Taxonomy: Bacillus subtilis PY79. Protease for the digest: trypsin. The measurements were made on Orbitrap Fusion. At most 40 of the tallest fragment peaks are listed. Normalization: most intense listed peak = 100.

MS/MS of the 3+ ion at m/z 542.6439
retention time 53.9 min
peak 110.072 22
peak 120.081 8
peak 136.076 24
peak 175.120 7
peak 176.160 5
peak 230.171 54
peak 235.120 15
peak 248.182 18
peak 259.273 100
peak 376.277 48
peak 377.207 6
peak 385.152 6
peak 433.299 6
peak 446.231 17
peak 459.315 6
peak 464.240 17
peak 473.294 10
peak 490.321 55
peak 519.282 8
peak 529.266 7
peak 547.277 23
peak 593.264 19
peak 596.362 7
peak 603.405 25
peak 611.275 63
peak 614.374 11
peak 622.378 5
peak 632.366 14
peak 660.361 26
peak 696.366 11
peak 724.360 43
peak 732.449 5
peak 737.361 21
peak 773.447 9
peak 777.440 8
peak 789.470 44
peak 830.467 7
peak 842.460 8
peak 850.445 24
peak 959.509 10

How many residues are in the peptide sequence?
10 residues in total.

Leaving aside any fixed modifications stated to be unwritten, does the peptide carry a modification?
Yes. Modification entry: a TMT 6/10/11-plex tag on the N-terminus, oxidation on M1, oxidation on M3 and a TMT 6/10/11-plex tag on K10.

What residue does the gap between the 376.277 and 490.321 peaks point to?
Delta = 114.044; match: asparagine (N) (residue mass 114.043).

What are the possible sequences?
- [TMT6plex]-M[Oxidation]SM[Oxidation]LIGELNK[TMT6plex] - 90%

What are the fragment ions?
whole tag (230.171), y1 (376.277), b1 (377.207), b2-H2O (446.231), b2 (464.240), y2-NH3 (473.294), y2 (490.321), b3-CH4SO (547.277), b3-H2O (593.264), y3 (603.405), b3 (611.275), b4-CH4SO (660.361), a4 (696.366), b4 (724.360), y4 (732.449), b5-CH4SO (773.447), y5 (789.470), b6-CH4SO (830.467), b7-CH4SO (959.509)